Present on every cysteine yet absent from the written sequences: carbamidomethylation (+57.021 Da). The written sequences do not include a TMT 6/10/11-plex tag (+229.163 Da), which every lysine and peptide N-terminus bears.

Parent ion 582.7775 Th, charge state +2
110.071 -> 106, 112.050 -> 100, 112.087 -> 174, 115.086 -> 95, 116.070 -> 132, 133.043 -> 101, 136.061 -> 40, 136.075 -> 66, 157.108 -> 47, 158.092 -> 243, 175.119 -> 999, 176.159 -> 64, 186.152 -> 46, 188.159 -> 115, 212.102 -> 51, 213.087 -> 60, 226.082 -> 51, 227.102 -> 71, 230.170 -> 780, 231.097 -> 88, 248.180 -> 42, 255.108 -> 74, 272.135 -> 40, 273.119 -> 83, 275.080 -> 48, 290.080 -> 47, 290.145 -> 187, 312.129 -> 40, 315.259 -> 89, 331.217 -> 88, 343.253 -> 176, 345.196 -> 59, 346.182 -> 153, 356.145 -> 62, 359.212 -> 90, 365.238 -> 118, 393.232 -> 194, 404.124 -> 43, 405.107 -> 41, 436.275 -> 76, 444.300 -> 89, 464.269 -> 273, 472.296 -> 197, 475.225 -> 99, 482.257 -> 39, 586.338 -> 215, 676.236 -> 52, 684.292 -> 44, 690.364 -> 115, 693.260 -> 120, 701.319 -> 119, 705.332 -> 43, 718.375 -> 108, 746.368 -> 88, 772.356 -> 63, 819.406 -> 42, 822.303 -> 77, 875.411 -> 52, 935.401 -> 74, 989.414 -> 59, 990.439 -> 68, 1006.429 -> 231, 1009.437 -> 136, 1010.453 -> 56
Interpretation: LENCEDR
Reliability: 99%
Close rivals: none found
PTMs: only the fixed ones
Molecular formula: C43[13C]4H78N13[15N]O18S
Calculated monoisotopic mass: 1163.5444 Da
Precursor error: -3.4 ppm
Cleavages seen: 6 of 6
Source protein: Dystonin (DST, Q03001)
Residues: 1079-1085
Fragment assignments:
110.071 -> 106 = unknown, 112.050 -> 100 = unknown, 112.087 -> 174 = immonium R-NH3, 115.086 -> 95 = unknown, 116.070 -> 132 = unknown, 133.043 -> 101 = immonium C(cam), 136.061 -> 40 = unknown, 136.075 -> 66 = unknown, 157.108 -> 47 = y1-H2O, 158.092 -> 243 = y1-NH3, 175.119 -> 999 = y1, 176.159 -> 64 = unknown, 186.152 -> 46 = unknown, 188.159 -> 115 = unknown, 212.102 -> 51 = unknown, 213.087 -> 60 = unknown, 226.082 -> 51 = unknown, 227.102 -> 71 = unknown, 230.170 -> 780 = whole tag, 231.097 -> 88 = unknown, 248.180 -> 42 = unknown, 255.108 -> 74 = unknown, 272.135 -> 40 = y2-H2O, 273.119 -> 83 = y2-NH3, 275.080 -> 48 = unknown, 290.080 -> 47 = unknown, 290.145 -> 187 = y2, 312.129 -> 40 = unknown, 315.259 -> 89 = a1, 331.217 -> 88 = unknown, 343.253 -> 176 = b1, 345.196 -> 59 = unknown, 346.182 -> 153 = unknown, 356.145 -> 62 = unknown, 359.212 -> 90 = unknown, 365.238 -> 118 = unknown, 393.232 -> 194 = unknown, 404.124 -> 43 = ENC internal, 405.107 -> 41 = CED internal, 436.275 -> 76 = unknown, 444.300 -> 89 = a2, 464.269 -> 273 = unknown, 472.296 -> 197 = b2, 475.225 -> 99 = unknown, 482.257 -> 39 = unknown, 586.338 -> 215 = b3, 676.236 -> 52 = y5-NH3, 684.292 -> 44 = unknown, 690.364 -> 115 = unknown, 693.260 -> 120 = y5, 701.319 -> 119 = unknown, 705.332 -> 43 = unknown, 718.375 -> 108 = a4, 746.368 -> 88 = b4, 772.356 -> 63 = unknown, 819.406 -> 42 = unknown, 822.303 -> 77 = y6, 875.411 -> 52 = b5, 935.401 -> 74 = unknown, 989.414 -> 59 = unknown, 990.439 -> 68 = b6, 1006.429 -> 231 = unknown, 1009.437 -> 136 = unknown, 1010.453 -> 56 = unknown

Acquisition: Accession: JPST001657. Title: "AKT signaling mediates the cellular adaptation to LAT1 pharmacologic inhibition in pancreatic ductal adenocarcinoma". The sample was prepared from Homo sapiens. Sample conditions: strain: MIA PaCa-2; material: cells. The peptides come from proteins digested with trypsin. Measurements were performed with Q Exactive as the instrument.